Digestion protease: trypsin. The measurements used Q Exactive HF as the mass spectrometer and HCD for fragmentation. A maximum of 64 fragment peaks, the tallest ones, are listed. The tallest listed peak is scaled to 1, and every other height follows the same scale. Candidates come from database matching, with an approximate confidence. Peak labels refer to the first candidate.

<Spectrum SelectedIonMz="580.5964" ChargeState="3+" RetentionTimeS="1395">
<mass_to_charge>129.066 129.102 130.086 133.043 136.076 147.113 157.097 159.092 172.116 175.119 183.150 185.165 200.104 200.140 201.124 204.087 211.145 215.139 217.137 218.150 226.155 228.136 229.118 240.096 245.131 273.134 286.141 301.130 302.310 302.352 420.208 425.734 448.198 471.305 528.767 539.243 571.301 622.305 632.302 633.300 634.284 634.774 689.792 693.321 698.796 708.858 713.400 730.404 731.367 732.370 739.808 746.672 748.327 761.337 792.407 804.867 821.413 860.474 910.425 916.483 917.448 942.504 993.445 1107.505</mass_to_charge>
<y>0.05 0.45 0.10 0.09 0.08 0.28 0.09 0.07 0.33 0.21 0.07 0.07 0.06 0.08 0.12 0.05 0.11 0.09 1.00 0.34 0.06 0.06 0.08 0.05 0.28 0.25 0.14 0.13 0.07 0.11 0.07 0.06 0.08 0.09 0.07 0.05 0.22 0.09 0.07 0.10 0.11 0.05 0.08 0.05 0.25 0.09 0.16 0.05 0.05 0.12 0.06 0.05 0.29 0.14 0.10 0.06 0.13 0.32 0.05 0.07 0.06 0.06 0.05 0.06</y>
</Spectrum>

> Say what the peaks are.
- 147.113: y1 +K
- 218.150: y2 +A
- 420.208: y4 +SD
- 693.321: y6 +LC[+57.0215]
- 821.413: y7 +K
- 1107.505: y10 +NGD
- 698.796: y12^2 +EC[+57.0215]
- 748.327: y13^2 +V
- 804.867: y14^2 +L
- 245.131: b2 +ML
- 129.102: y1-18
- 130.086: y1-17
- 200.140: y2-18
- 201.124: y2-17
- 689.792: y12-18^2
- 739.808: y13-17^2
- 217.137: a2
- 133.043: immonium C(cam)

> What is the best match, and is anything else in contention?
MLVEC[+57.0215]NGDKLC[+57.0215]SDAK
Reliability: confident

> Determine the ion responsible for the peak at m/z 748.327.
m/z 748.327 is assigned as y13^2, that is, the last 13 residues (VECNGDKLCSDAK), charge 2+.

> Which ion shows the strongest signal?
The peak at m/z 217.137 is a2: the first 2 residues (ML), charge 1+, minus CO.